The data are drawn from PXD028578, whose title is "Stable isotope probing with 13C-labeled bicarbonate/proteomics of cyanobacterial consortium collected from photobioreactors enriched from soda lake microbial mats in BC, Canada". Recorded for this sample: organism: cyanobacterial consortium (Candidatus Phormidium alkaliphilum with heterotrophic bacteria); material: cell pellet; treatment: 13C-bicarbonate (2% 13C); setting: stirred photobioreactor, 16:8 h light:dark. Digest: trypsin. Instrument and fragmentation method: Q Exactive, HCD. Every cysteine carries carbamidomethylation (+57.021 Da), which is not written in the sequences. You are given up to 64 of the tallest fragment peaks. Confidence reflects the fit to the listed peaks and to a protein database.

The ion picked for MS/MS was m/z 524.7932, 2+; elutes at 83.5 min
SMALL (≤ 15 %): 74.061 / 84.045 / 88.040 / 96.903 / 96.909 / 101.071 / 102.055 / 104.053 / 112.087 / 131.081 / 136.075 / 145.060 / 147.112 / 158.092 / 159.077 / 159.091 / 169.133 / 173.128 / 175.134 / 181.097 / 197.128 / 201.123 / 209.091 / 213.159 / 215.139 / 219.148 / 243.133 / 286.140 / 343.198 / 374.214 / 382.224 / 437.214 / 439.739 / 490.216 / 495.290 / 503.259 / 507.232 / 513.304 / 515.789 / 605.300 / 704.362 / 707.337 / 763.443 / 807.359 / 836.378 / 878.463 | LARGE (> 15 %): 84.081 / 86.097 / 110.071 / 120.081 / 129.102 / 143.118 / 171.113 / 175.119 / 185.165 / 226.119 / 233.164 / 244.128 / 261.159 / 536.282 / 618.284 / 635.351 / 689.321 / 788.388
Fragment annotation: 84.081 is imm. K-NH3, 86.097 is imm. L/I, 88.040 is imm. D, 112.087 is imm. R-NH3, 120.081 is imm. F, 143.118 is a2, 158.092 is y1-NH3, 171.113 is b2, 175.119 is y1, 244.128 is int(DK), 286.140 is b3, 343.198 is int(DKV), 382.224 is y6++, 437.214 is y3, 439.739 is y7++, 495.290 is b5-H2O, 513.304 is b5, 515.789 is prec-H2O++, 536.282 is y4, 635.351 is y5, 763.443 is y6
Interpretation: GIDKVVFDR
P(correct): 0.99
Mods: none | Precursor error: +0.5 ppm | Intensity explained: 52% | Bonds covered: 6 of 8 | Observed mass: 1047.572 Da | Order not fixed by the main ion series: G1-I2, F7-D8
Apparently also in the isolation window: LFVADEAQR/2 at m/z 524.77, with 261.159 is b2, 374.214 is y3, 503.259 is y4, 618.284 is y5, 689.321 is y6, 788.388 is y7